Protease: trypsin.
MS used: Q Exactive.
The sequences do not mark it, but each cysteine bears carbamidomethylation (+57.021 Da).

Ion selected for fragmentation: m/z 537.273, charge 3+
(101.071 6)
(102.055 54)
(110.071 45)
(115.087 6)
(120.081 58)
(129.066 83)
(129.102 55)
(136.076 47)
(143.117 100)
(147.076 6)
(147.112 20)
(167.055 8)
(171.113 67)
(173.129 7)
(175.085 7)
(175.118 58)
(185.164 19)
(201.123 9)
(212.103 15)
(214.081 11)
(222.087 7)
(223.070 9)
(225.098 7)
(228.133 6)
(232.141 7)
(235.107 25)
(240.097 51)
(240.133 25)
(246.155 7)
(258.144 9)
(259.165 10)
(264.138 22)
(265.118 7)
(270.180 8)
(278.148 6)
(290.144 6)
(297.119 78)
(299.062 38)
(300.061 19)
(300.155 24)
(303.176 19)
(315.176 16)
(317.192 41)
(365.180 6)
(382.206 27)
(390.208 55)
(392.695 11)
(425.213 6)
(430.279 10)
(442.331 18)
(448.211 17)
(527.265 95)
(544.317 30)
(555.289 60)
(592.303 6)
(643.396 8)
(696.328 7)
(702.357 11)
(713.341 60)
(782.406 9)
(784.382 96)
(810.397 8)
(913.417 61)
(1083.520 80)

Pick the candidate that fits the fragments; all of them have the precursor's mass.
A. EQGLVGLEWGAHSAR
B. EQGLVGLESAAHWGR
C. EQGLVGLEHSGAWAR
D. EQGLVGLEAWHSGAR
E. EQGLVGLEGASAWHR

D - EQGLVGLEAWHSGAR.

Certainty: very high, 99%
Peaks accounted for: y1 = 175.118 | y2 = 246.155 | y3 = 303.176 | y4 = 390.208 | y5 = 527.265 | y5(2+) = 264.138 | y6 = 713.341 | y7 = 784.382 | y7(2+) = 392.695 | y8 = 913.417 | y10 = 1083.520 | y8-H2O(2+) = 448.211 | b2-H2O = 240.097 | b3-H2O = 297.119 | a1 = 102.055 | internal GA = 129.066 | internal GL-CO = 143.117 | internal GL = 171.113 | internal HS = 225.098 | internal GLV = 270.180 | internal GLE = 300.155 | Imm-Q = 101.071 | Imm-H = 110.071